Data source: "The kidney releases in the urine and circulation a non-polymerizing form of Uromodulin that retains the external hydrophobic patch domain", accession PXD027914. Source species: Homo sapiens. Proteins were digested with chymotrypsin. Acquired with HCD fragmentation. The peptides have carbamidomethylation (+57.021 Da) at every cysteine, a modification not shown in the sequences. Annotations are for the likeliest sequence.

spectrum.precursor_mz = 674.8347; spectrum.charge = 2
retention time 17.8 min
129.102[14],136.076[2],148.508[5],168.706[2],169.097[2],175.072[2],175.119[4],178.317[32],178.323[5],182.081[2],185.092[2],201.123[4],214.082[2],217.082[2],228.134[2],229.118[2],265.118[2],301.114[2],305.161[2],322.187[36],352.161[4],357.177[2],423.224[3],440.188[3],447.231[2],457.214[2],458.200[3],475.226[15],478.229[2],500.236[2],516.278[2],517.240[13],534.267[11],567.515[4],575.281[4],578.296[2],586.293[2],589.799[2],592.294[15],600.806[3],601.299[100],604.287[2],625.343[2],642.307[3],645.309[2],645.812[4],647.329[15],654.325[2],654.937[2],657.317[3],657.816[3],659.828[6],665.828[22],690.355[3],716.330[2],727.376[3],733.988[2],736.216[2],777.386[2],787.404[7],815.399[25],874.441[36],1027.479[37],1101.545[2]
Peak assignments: 169.097 = b2-H2O, 305.161 = y2-NH3, 322.187 = y2, 517.240 = y4-NH3, 534.267 = y4, 592.294 = b11 2+, 665.828 = p-H2O 2+, 690.355 = y6, 716.330 = b7, 777.386 = y7, 787.404 = a8, 815.399 = b8, 1027.479 = b10
Suggested sequence: VSNRDSGVPDRF 99%
Mods: none; Chemical formula: C56H89N19O20; Theoretical neutral mass: 1347.6531 Da; Error: +1.3 ppm; Explained intensity: 35%; From protein: Immunoglobulin kappa variable 2-30 (IGKV2-30, P06310); Position in protein: 76-87; Measured neutral mass: 1347.655 Da; Cleavage: one end was not made by the enzyme; Residues the ladder does not order: V1-D5, P9-D10